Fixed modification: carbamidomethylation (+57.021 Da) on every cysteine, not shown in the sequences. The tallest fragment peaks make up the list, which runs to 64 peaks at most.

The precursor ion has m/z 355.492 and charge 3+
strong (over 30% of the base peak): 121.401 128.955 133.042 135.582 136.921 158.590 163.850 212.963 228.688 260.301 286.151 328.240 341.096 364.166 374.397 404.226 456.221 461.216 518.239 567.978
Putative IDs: {"RETCGPCGK": 0.99}
Modifications: only the fixed ones | Calculated mass: 1063.4539 Da | Share of listed intensity explained: 29% | Bond coverage: 4 of 8 | Protein match: Rac GTPase-activating protein 1-like (LOC113498709, A0A7E5W1X3) | Protein positions: 334-342 | Residues the ladder does not order: R1-E2, T3-C4, C7-K9
Ions assigned:
y_4 461.216
immonium C(cam) 133.042
y_3 364.166
b_2 286.151
y_5 518.239

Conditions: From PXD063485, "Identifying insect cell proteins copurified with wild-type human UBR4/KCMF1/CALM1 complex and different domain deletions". Organism: Trichoplusia ni. Conditions of this sample: strain: High Five cells; material: purified recombinant human UBR4/KCMF1/CALM1 complex with copurified insect proteins; extract: HisTrap affinity and size-exclusion purification. The sample was digested using trypsin. These are HCD spectra acquired on Orbitrap Exploris 480.